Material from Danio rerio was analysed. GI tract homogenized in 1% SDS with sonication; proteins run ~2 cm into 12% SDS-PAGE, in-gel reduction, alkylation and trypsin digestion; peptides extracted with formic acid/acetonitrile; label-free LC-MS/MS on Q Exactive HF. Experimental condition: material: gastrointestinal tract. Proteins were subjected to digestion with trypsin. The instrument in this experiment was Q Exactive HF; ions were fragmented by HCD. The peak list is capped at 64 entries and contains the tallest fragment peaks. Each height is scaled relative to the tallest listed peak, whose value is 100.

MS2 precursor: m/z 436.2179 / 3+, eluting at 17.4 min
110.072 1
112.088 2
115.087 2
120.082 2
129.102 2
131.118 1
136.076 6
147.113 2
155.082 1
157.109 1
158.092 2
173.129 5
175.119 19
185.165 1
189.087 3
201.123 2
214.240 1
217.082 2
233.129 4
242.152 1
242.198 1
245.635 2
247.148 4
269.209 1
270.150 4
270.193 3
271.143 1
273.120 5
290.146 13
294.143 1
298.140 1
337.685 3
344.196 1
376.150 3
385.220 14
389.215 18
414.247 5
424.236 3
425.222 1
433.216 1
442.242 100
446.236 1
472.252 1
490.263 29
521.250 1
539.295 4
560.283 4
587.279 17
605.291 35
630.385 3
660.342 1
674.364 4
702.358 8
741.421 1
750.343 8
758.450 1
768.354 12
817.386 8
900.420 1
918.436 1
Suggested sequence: RLN[Deamidated]GPYDTVDR (prob. 0.99)
Formula: C55H87N17O20 | Mass error: +0.4 ppm | Share of listed intensity explained: 88% | Backbone bonds with an ion: 9 of 10 | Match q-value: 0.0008 | Organism: Danio rerio | Neutral mass: 1305.632 Da | Order not shown by the fragments: R1-L2
Fragment assignments:
110.072 1 ?
112.088 2 R-17 immonium
115.087 2 ?
120.082 2 ?
129.102 2 ?
131.118 1 ?
136.076 6 Y immonium
147.113 2 ?
155.082 1 int(GP)
157.109 1 y_1-18
158.092 2 y_1-17
173.129 5 int(TV-28)
175.119 19 y_1
185.165 1 ?
189.087 3 int(DT-28)
201.123 2 int(TV)
214.240 1 ?
217.082 2 int(DT)
233.129 4 ?
242.152 1 ?
242.198 1 a_2
245.635 2 y_4^2
247.148 4 ?
269.209 1 ?
270.150 4 b_5^2
270.193 3 b_2
271.143 1 ?
273.120 5 y_2-17
290.146 13 y_2
294.143 1 y_5-18^2
298.140 1 ?
337.685 3 ?
344.196 1 ?
376.150 3 int(PYD)
385.220 14 b_3
389.215 18 y_3
414.247 5 a_4
424.236 3 ?
425.222 1 ?
433.216 1 ?
442.242 100 b_4
446.236 1 ?
472.252 1 y_4-18
490.263 29 y_4
521.250 1 ?
539.295 4 b_5
560.283 4 ?
587.279 17 y_5-18
605.291 35 y_5
630.385 3 ?
660.342 1 ?
674.364 4 a_6
702.358 8 b_6
741.421 1 ?
750.343 8 y_6-18
758.450 1 ?
768.354 12 y_6
817.386 8 b_7
900.420 1 b_8-18
918.436 1 b_8